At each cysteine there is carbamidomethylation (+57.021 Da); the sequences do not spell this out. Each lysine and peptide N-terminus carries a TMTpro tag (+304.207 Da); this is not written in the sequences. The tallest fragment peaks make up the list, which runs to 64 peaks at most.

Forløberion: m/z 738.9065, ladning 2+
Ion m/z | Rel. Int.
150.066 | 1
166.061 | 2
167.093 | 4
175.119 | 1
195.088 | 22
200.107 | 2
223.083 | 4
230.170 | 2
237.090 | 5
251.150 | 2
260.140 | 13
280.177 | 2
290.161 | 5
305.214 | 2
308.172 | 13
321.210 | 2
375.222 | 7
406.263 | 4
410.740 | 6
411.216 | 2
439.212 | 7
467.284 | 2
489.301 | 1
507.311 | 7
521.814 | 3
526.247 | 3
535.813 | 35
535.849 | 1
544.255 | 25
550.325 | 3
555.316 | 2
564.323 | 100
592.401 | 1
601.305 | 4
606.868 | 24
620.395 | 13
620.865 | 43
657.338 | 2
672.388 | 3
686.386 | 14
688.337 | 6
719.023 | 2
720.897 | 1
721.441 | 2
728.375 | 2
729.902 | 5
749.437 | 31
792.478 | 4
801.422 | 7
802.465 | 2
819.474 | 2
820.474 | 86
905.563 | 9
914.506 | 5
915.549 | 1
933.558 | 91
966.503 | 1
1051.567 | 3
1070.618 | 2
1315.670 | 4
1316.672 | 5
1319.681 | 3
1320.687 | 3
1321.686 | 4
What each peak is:
237.090	y2 +MS
544.255	y5 +HGL
657.338	y6 +I
728.375	y7 +A
406.263	b1 +T
507.311	b2 +T
620.395	b3 +I
749.437	b4 +E
820.474	b5 +A
933.558	b6 +I
1070.618	b7 +H
535.813	b7++
564.323	b8++ +G
620.865	b9++ +L
686.386	b10++ +M
526.247	y5-H2O
489.301	b2-H2O
802.465	b5-H2O
915.549	b6-H2O
555.316	b8-H2O++
592.401	a3
721.441	a4
792.478	a5
905.563	a6
729.902	precursor-H2O++
167.093	int HG-CO
195.088	int HG
251.150	int IH
308.172	int IHG
439.212	int HGLM
305.214	intact tag
Peptide call: TTIEAIHGLMS (99%)
Mods: only the fixed ones
Chemical formula: C58[13C]7H110N14[15N]2O20S
Monoisotopic mass: 1475.7979 Da
Precursor mass error: +0.4 ppm
Matched intensity: 80%
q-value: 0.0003
Taxon: Mus musculus
Neutral mass: 1475.798 Da

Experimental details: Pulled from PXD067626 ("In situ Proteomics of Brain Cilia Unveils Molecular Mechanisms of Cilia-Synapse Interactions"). This sample is of Mus musculus origin. Experimental condition: extract: streptavidin-enriched biotinylated proteins; fraction: fraction 6. Protein cleavage by trypsin. Fragmentation | HCD.